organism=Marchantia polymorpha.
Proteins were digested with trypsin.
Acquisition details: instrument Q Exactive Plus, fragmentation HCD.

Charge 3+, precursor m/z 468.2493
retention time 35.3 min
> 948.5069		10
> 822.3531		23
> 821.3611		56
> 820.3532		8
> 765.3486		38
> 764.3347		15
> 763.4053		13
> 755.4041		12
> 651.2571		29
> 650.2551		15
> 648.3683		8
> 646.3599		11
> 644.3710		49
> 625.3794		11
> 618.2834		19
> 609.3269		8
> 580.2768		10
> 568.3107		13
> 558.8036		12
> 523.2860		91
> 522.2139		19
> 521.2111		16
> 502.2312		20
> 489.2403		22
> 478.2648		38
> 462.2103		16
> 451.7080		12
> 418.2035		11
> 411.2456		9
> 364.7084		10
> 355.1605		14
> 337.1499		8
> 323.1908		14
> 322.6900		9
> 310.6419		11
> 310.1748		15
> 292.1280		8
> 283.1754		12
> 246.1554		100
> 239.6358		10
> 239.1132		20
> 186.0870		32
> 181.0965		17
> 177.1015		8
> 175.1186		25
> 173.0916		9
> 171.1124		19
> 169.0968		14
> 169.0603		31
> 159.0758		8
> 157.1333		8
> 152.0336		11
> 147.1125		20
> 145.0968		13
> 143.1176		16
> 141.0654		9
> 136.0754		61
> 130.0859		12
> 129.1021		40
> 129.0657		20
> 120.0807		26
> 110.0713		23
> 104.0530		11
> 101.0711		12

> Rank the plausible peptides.
GQTAPGKDGLPAYK
Confidence in the match: 0.99

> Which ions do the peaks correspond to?
  523.2860 y(10)++
  136.0754 Imm-Y
  129.1021 y(1)-H2O
  478.2648 y(4)
  186.0870 b(2)
  169.0603 b(2)-NH3
  147.1125 y(1)
  310.1748 y(2)
  568.3107 PGKDGL internal
  101.0711 Imm-Q
  130.0859 y(1)-NH3
  558.8036 y(11)++
  283.1754 PGK internal
  239.6358 y(4)++
  948.5069 y(9)
  648.3683 y(6)
  609.3269 y(12)++

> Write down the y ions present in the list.
y1, y2, y4, y6, y9, y10, y11 and y12.